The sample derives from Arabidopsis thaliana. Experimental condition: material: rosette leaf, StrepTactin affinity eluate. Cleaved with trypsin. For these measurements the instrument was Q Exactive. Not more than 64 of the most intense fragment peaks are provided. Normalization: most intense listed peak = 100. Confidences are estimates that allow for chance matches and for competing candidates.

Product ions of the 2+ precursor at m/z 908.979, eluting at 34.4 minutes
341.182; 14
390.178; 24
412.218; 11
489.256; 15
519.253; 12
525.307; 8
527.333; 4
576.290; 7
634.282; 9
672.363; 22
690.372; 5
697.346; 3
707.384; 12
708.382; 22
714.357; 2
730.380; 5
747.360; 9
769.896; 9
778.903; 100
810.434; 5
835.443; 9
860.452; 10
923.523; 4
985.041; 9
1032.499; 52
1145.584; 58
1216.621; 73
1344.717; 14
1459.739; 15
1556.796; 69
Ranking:
1. FLPDKAID[Carbamidomethyl]LIDEAGSR 90%
Formula: C80H129N21O27
Monoisotopic mass: 1815.9367 Da
Matched intensity: 78%
Peak labels: 341.182: internal PDK | 412.218: internal PDKA | 519.253: y_5 | 525.307: internal PDKAI | 634.282: y_6 | 730.380: y_13^2 | 747.360: y_7 | 769.896: b_14-NH3^2 | 778.903: y_14^2 | 835.443: y_15^2 | 860.452: y_8 | 1032.499: y_9 | 1145.584: y_10 | 1216.621: y_11 | 1344.717: y_12 | 1459.739: y_13 | 1556.796: y_14